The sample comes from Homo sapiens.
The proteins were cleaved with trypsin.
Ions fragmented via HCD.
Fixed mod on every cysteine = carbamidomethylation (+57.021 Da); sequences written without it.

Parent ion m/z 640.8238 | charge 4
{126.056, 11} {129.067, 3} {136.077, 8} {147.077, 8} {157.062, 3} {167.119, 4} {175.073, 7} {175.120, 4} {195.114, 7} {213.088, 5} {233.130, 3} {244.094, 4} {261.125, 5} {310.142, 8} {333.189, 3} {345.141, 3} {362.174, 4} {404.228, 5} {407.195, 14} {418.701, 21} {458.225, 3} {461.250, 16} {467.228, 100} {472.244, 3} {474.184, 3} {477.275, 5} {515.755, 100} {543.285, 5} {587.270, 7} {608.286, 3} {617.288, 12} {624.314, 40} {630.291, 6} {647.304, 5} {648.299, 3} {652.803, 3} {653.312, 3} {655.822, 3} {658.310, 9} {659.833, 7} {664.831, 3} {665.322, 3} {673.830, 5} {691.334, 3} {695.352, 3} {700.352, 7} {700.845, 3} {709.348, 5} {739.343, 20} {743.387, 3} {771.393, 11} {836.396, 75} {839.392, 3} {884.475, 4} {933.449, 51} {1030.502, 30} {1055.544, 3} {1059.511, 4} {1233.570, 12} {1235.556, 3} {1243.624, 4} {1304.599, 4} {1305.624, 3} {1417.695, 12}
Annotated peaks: int GA = 129.067 | imm. Y = 136.077 | a_2 = 147.077 | b_2-18 = 157.062 | int PP-28 = 167.119 | b_2 = 175.073 | y_1 = 175.120 | int PP = 195.114 | int PD = 213.088 | b_3-18 = 244.094 | int PPD = 310.142 | y_3 = 333.189 | b_4-18 = 345.141 | y_4 = 404.228 | int PPPD = 407.195 | y_8(2+) = 418.701 | y_9-18(2+) = 458.225 | y_5 = 461.250 | y_9(2+) = 467.228 | int LDKD = 472.244 | int DKDD = 474.184 | y_10(2+) = 515.755 | b_12-18(2+) = 608.286 | b_12(2+) = 617.288 | y_6 = 624.314 | b_7 = 647.304 | b_13-18(2+) = 664.831 | b_13-17(2+) = 665.322 | b_13(2+) = 673.830 | b_14(2+) = 709.348 | y_7 = 739.343 | y_8 = 836.396 | y_9 = 933.449 | y_10 = 1030.502 | b_12 = 1233.570 | b_14 = 1417.695
Plausible peptides:
  SSSTGNLLDKDDLAIPPPDYGAASR 0.99
PTMs: none; Chemical formula: C109H174N30O41; Theoretical neutral mass: 2559.2453 Da; Matched intensity: 82%; Bonds covered: 14 of 24; Source protein: BAR/IMD domain-containing adapter protein 2 (BAIAP2, Q9UQB8); Protein's organism: Homo sapiens; Order not shown by the fragments: S3-L7, L8-D12, A23-S24